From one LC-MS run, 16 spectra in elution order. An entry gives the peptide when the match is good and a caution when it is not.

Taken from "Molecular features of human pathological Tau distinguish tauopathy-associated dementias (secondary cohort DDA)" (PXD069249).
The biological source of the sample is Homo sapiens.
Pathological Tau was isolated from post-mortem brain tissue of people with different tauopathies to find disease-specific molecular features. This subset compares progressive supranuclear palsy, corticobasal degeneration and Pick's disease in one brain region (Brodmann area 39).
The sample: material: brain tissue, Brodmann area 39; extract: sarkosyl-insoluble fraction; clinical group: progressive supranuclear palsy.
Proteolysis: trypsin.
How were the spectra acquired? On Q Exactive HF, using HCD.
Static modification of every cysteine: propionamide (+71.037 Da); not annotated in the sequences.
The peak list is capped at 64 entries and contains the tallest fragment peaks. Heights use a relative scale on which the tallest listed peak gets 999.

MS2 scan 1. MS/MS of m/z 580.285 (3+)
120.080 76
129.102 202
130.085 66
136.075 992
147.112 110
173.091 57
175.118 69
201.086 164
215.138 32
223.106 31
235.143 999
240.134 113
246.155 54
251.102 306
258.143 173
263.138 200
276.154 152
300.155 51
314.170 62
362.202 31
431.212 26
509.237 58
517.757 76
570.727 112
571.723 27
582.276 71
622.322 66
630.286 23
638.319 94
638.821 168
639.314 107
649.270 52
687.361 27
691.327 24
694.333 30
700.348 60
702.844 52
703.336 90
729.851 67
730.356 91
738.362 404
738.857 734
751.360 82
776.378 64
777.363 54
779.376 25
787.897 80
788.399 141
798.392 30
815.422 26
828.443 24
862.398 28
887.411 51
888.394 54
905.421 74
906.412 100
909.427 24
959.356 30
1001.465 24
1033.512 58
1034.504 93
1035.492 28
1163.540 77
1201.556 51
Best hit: YVAEIEKEKEEN(deam)EK
Assignment confidence: 98%
Alternative assignments: n/a
Peak annotations:
129.10  y1-H2O
130.09  y1-NH3
136.08  Imm-Y
147.11  y1
173.09  int AE-CO
201.09  int AE
235.14  a2
258.14  y2-H2O
263.14  b2
276.15  y2
300.16  int VAE
314.17  int AEI
509.24  y8-NH3++
517.76  y8++
582.28  y9++
638.82  y10++
649.27  y5
694.33  y11-H2O++
703.34  y11++
729.85  y12-H2O++
730.36  y12-NH3++
738.86  y12++
777.36  y6
779.38  y13-H2O++
788.40  y13++
815.42  b7-H2O
888.39  y7-H2O
906.41  y7
1034.50  y8
1163.54  y9

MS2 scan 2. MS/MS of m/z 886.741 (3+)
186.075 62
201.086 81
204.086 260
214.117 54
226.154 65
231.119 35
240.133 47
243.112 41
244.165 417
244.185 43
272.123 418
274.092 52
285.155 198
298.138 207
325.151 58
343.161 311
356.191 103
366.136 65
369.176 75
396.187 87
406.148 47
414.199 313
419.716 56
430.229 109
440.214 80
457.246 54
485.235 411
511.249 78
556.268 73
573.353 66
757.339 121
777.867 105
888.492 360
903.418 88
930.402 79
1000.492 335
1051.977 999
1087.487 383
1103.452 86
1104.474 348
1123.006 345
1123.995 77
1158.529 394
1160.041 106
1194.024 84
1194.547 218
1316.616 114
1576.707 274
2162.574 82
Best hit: AAEAAAAPAESAAPAAGEEPSKEEGEPK, carrying a sodium ion in place of a proton (+21.982 Da) at an undetermined site
Assignment confidence: 40%
Alternative assignments: something else (60%)
Peak annotations:
201.09  int AE
214.12  int AAA
226.15  y2-H2O
240.13  int AAP
244.17  y2
272.12  b3
285.16  int AAAA
298.14  int PAE
325.15  b4-H2O
343.16  b4
369.18  int APAE
396.19  b5-H2O
414.20  b5
430.23  y4
485.24  b6
556.27  b7
903.42  y18++
1000.49  y9
1051.98  y21++
1087.49  y22++
1123.01  y23++
1158.53  y24++
1576.71  y15

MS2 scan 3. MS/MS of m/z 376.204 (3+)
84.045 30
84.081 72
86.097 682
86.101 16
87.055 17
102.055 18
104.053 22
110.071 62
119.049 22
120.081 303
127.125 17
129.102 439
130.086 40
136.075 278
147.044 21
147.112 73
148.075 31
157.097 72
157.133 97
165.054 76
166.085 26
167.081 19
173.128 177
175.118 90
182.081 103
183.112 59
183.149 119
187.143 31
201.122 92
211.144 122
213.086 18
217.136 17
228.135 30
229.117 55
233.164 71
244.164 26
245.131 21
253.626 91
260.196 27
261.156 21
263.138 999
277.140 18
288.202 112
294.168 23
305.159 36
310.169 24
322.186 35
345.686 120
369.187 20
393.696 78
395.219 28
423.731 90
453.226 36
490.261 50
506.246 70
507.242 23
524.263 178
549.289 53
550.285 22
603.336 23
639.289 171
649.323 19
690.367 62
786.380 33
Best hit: GVALHRPDVY
Assignment confidence: 75%
Alternative assignments: something else (25%)
Peak annotations:
86.10  Imm-L/I
110.07  Imm-H
129.10  a2
136.08  Imm-Y
157.10  b2
182.08  y1
228.14  b3
263.14  y2-H2O
322.19  int ALH
369.19  int RPD
393.70  y6++
423.73  b8++
506.25  int HRPD
649.32  y5
786.38  y6

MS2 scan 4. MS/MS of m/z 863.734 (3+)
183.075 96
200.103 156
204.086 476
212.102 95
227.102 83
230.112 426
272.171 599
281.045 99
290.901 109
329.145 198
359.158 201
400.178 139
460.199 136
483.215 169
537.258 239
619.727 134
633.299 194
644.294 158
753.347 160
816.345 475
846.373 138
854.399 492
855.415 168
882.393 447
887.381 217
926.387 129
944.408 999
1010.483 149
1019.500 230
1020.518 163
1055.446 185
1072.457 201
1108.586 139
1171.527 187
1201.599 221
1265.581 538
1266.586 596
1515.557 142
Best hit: AQEAPGQAEPPAAAEVQGAGN(deam)ENEPR
Assignment confidence: 85%
Alternative assignments: AQEAPGQAEPPAAAEVQGAGNEN(deam)EPR (5%)
The fragments leave the site open.
Peak annotations, assuming the first:
183.08  b2-NH3
200.10  b2
227.10  int EP
272.17  y2
329.15  b3
400.18  b4
483.22  int PGQAE
644.29  y5
753.35  b8
816.35  y7
854.40  y17++
882.39  b9
887.38  y8
926.39  y9-H2O
944.41  y9
1055.45  y10-NH3
1072.46  y10
1171.53  y11

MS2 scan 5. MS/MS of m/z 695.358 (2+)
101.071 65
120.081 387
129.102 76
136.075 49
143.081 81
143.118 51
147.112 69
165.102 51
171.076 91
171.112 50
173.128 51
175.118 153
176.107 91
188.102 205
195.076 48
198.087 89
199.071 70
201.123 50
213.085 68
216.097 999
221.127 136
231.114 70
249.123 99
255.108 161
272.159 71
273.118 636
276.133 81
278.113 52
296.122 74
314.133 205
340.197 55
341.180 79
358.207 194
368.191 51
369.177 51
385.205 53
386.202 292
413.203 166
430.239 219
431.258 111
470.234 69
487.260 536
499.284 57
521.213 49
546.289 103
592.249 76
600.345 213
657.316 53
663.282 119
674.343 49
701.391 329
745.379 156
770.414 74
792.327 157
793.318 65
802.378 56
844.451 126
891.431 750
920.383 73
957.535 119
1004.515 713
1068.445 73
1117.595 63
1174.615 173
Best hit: no reliable match

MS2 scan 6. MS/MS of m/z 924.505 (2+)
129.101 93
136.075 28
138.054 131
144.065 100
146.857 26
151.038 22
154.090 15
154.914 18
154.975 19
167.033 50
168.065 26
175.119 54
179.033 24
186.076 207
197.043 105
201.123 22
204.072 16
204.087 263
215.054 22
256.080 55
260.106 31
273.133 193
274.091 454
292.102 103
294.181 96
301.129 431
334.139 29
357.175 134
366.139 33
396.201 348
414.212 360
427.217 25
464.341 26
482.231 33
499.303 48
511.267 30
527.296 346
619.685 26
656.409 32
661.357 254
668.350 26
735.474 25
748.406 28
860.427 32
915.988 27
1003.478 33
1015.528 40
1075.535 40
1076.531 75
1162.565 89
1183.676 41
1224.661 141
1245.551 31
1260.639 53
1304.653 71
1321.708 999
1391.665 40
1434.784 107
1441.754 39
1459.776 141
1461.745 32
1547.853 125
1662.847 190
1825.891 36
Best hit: HYLLPPIHEVIHSHR
Assignment confidence: 90%
Alternative assignments: n/a
Peak annotations:
136.08  Imm-Y
175.12  y1
273.13  a2
301.13  b2
396.20  b3-H2O
414.21  b3
499.30  a4
527.30  b4
661.36  y11++
748.41  y6
860.43  y7-NH3
915.99  prec-NH3++
1224.66  y10
1321.71  y11
1434.78  y12
1547.85  y13

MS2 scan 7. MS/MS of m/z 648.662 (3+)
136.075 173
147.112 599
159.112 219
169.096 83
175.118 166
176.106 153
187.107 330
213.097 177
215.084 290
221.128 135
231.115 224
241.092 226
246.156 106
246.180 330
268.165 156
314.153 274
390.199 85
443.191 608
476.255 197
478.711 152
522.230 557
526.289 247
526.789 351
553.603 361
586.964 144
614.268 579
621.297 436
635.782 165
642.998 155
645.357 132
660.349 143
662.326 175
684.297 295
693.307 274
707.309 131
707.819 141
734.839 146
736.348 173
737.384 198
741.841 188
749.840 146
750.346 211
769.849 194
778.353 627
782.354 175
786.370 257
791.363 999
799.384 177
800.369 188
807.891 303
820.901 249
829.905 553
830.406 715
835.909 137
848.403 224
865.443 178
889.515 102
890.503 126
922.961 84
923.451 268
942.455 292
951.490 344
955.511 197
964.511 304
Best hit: VSVPTHPEAVGDASLTVVK with a calcium ion in place of two protons (+37.947 Da); the site is not settled
Assignment confidence: 90%
Alternative assignments: n/a
Peak annotations:
147.11  y1
159.11  a2
169.10  b2-H2O
187.11  b2
246.18  y2
268.17  b3-H2O
443.19  b8++
478.71  b9++
553.60  y16+++
614.27  b12++
662.33  y13++
684.30  b14-H2O++
693.31  b14++
749.84  b15++
750.35  b15++ isotope
791.36  b16-H2O++
800.37  b16++
820.90  y16-H2O++
829.91  y16++
830.41  y16++ isotope
922.96  y18++

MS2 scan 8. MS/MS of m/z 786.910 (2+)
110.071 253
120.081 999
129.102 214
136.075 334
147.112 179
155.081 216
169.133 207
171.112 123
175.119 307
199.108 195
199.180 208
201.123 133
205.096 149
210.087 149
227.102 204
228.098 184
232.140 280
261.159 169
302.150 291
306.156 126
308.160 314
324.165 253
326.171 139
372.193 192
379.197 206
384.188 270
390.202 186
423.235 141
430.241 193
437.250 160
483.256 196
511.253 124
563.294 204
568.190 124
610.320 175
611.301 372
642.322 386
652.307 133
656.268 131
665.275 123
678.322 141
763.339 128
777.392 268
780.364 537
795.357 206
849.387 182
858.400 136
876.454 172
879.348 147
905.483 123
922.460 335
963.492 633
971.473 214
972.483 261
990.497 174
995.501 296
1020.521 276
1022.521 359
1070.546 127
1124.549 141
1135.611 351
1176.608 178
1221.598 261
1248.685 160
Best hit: (fo)-VPTANVSVVDLTCR
Assignment confidence: 85%
Alternative assignments: something else (15%)
Peak annotations:
175.12  y1
308.16  b3-H2O
326.17  b3
379.20  b4-H2O
483.26  a5
511.25  b5
563.29  y4
610.32  b6
678.32  y5
777.39  y6
876.45  y7
963.49  y8
1176.61  y10

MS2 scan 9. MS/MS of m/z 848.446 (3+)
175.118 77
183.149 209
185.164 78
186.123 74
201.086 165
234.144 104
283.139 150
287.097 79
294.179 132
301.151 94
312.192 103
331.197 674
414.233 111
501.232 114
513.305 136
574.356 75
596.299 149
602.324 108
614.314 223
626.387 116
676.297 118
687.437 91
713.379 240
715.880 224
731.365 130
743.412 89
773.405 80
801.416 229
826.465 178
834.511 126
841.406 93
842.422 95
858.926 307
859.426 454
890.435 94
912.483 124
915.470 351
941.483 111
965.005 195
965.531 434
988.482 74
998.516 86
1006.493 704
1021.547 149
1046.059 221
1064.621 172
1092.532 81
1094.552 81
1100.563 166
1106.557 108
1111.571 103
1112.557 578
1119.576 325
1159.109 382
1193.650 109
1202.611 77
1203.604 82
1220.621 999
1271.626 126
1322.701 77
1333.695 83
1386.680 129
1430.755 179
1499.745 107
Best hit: no reliable match

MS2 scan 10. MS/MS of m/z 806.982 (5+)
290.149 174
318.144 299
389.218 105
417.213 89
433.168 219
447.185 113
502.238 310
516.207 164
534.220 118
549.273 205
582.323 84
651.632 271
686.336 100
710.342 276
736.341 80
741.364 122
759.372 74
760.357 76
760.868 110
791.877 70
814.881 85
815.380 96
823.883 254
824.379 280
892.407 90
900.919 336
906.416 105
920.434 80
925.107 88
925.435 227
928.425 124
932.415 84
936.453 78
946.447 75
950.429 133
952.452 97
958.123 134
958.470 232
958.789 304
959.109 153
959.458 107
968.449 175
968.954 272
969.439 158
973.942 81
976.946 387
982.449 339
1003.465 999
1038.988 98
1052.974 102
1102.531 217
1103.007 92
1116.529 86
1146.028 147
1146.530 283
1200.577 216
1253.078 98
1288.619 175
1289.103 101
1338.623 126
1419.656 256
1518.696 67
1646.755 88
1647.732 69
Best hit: EFSHM(ox)LSRPVPGYEPGYIPGYDTPGYVPGYHGPGYR with an M+2 precursor
Assignment confidence: 75%
Alternative assignments: EFSHMLSRP(ox)VPGYEPGYIPGYDTPGYVPGYHGPGYR with an M+2 precursor (5%); EFSHMLSRPVP(ox)GYEPGYIPGYDTPGYVPGYHGPGYR with an M+2 precursor (5%)
The fragments leave the site open.
Peak annotations, assuming the first:
318.14  int PGY
417.21  int VPGY
433.17  int PGYD
447.19  int PGYE
502.24  y9++
534.22  int PGYDT
549.27  y5
651.63  y18+++
686.34  y6
710.34  y13++
759.37  b13++
760.87  y14++
814.88  b14-H2O++
815.38  b14-NH3++
823.88  b14++
824.38  b14++ isotope
892.41  y24+++
900.92  b16++
906.42  y8
928.43  y17++
973.94  b17-NH3++
976.95  y18++
982.45  b17++
1003.47  y9
1038.99  b18++
1102.53  y10
1200.58  b10
1419.66  y13
1646.76  b14

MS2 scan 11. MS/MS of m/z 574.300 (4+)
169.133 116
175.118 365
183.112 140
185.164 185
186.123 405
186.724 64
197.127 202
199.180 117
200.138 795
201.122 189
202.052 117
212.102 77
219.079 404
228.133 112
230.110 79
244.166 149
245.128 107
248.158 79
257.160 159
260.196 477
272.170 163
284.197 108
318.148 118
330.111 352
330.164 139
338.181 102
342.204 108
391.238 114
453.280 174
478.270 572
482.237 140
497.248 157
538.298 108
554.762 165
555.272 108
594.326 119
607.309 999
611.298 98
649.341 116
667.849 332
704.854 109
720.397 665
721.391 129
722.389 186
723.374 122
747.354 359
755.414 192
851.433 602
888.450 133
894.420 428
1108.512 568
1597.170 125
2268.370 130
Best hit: SELEKAMVALIDVFHQYSGR with an M+1 precursor
Assignment confidence: 98%
Alternative assignments: n/a
Peak annotations:
175.12  y1
284.20  int VAL
330.16  b3
342.20  int LID
482.24  y4
497.25  y8++
554.76  y9++
611.30  y10++
667.85  y11++
747.35  y6
888.45  b8
894.42  y7
1108.51  y9

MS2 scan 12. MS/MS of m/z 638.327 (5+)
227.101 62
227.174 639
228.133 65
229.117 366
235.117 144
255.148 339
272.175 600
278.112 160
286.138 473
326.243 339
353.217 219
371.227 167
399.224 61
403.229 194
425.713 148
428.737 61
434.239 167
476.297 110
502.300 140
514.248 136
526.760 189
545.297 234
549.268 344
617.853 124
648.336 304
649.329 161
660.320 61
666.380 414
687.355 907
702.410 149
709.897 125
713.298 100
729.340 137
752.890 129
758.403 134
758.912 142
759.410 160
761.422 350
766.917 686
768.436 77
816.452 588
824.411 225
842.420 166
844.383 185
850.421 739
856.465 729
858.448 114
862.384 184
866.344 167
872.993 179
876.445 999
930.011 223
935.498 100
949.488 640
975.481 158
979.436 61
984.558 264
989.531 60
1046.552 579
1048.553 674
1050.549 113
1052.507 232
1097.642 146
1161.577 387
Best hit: WIQEHPECAYNLVNSPHLKPAWVLDR with an M+1 precursor
Assignment confidence: 98%
Alternative assignments: n/a
Peak annotations:
272.18  a2
403.23  y3
428.74  y7++
476.30  int PHLK
502.30  y4
617.85  y10++
666.38  y11++
709.90  y12++
713.30  b11-NH3++
758.40  y13-NH3++
758.91  y13-NH3++ isotope
759.41  y6
766.92  y13++
816.45  y14++
856.47  y7
872.99  y15++
930.01  y16++
984.56  y8
1097.64  y9

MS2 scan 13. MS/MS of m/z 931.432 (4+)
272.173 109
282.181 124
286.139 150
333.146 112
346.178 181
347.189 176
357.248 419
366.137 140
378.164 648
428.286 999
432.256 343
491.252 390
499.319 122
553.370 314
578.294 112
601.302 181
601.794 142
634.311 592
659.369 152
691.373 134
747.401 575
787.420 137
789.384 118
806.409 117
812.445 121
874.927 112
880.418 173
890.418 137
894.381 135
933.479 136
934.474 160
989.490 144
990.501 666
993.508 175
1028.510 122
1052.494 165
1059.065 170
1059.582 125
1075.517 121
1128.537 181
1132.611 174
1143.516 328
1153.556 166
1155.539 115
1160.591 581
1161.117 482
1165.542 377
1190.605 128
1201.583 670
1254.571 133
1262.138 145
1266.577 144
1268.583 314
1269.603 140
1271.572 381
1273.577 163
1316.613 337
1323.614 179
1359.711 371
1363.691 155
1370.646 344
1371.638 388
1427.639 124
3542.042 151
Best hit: M(ox)VVGGAQAGDAGTYHCTAAEWIQDPDGSWAQIAEK with an M+2 precursor
Assignment confidence: 40%
Alternative assignments: MVVGGAQAGDAGTYHCTAAEW(ox)IQDPDGSWAQIAEK with an M+2 precursor (20%); something else (40%)
The fragments leave the site open.
Peak annotations, assuming the first:
282.18  b3-CH4SO
346.18  b3
347.19  y3
601.30  y11++
659.37  y6
989.49  y9
990.50  y9 isotope
1201.58  y11
1316.61  y12
1427.64  y13-NH3

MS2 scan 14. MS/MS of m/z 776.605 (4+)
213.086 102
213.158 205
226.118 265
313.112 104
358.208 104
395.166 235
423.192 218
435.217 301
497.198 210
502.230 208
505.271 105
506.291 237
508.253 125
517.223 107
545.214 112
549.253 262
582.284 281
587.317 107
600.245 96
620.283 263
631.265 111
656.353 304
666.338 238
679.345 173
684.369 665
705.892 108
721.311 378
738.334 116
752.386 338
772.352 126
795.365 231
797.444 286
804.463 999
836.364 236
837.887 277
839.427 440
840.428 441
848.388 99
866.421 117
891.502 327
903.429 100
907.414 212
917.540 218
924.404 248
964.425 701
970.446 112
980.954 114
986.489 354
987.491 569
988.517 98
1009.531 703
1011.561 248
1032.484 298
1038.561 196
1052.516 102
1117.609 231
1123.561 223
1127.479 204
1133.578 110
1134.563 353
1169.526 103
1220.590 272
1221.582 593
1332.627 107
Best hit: STSGPGMPM(ox)NWPQFEEWNPDLPHTTTK with an M+2 precursor
Assignment confidence: 30%
Alternative assignments: STSGP(ox)GMPMNWPQFEEWNPDLPHTTTK with an M+2 precursor (5%); STSGPGMPMNWPQFEEW(ox)NPDLPHTTTK with an M+2 precursor (5%); STSGPGMPMNW(ox)PQFEEWNPDLPHTTTK with an M+2 precursor (5%); something else (55%)
The fragments leave the site open.
Peak annotations, assuming the first:
505.27  y9++
587.32  y5
600.25  b7-H2O
684.37  y6
797.44  y7
970.45  y16++
1009.53  y9
1123.56  y10

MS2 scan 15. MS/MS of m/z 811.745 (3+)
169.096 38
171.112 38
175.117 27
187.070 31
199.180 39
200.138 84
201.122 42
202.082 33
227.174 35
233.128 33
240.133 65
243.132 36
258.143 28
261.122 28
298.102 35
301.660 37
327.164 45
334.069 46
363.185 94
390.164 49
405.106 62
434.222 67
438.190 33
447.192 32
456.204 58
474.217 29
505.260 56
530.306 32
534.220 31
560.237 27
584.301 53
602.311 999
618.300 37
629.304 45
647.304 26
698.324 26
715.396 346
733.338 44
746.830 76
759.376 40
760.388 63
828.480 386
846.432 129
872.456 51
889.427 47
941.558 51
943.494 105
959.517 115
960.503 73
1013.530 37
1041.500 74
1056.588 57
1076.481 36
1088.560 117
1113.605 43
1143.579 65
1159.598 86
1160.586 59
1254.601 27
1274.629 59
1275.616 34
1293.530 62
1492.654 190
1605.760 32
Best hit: KPYEGSILEADCDILIPAASEK
Assignment confidence: 90%
Alternative assignments: n/a
Peak annotations:
169.10  int PA
187.07  int EG
199.18  int IL-CO
201.12  int SI
227.17  int IL
233.13  int PY-CO
240.13  int PAA
243.13  int LE
258.14  y2-H2O
261.12  int PY
301.66  y6++
327.16  int PAAS
363.19  y3
390.16  int PYE
405.11  int DCD
434.22  y4
456.20  int PAASE
505.26  y5
534.22  int PYEGS
584.30  y6-H2O
602.31  y6
647.30  int PYEGSI
715.40  y7
746.83  b13++
828.48  y8
941.56  y9
1056.59  y10
1088.56  b10
1492.65  b13

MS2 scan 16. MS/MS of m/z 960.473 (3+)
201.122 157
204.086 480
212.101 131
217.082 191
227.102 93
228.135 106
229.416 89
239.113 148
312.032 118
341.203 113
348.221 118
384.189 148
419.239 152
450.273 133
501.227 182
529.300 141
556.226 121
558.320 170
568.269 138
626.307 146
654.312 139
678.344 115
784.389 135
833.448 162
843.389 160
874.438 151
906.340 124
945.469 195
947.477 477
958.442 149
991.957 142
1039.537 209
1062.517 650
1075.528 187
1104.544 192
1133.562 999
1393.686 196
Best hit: TDLNNLEM(ox)AIKEDQIADNFQGISGPK with an M+2 precursor
Assignment confidence: 55%
Alternative assignments: something else (45%)
Peak annotations:
217.08  b2
501.23  int KEDQ
558.32  y6
654.31  b6-NH3
833.45  y8
947.48  y9
1062.52  y10
1133.56  y11